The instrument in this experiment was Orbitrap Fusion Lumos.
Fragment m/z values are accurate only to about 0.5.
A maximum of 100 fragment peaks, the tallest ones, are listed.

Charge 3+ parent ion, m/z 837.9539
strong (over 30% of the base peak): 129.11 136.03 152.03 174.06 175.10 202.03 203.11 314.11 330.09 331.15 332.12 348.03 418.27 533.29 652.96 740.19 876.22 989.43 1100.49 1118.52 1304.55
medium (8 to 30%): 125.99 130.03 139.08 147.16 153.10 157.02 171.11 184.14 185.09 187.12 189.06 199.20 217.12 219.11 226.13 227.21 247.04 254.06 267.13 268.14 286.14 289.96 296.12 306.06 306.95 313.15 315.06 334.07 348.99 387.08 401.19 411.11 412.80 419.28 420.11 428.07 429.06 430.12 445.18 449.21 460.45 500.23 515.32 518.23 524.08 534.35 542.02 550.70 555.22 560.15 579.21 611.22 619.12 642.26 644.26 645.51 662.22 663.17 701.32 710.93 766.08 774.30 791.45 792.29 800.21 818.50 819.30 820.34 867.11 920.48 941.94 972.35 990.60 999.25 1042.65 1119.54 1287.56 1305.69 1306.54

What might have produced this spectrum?
NSESDMDSEDGEES[+79.9663]EEEDRDK [firm, 99%]

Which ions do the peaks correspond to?
m/z 129.11: y1-H2O
m/z 147.16: y1
m/z 174.06: a2
m/z 184.14: b2-H2O
m/z 185.09: b2-NH3
m/z 202.03: b2
m/z 267.13: y4^2 or b5^2
m/z 313.15: b3-H2O
m/z 314.11: b3-NH3
m/z 331.15: b3
m/z 401.19: b4-NH3 or y3-NH3
m/z 418.27: y3
m/z 419.28: y3 isotope
m/z 515.32: y4-H2O
m/z 533.29: y4
m/z 534.35: y4 isotope
m/z 652.96: y11-H3PO4^2
m/z 662.22: y5
m/z 791.45: y6
m/z 792.29: y6 isotope
m/z 818.50: y14-H3PO4^2
m/z 920.48: y7
m/z 989.43: y8-H3PO4
m/z 1118.52: y9-H3PO4
m/z 1119.54: y9-H3PO4 isotope
m/z 1304.55: y11-H3PO4
m/z 1305.69: y11-H3PO4 isotope

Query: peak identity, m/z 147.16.
m/z 147.16 is due to y1, that is, the last residue (K), charge 1+.

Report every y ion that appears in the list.
y1, y3, y4, y5, y6 and y7.

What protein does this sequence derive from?
Myb-binding protein 1A (Mybbp1a, Q7TPV4), residues 729 to 749.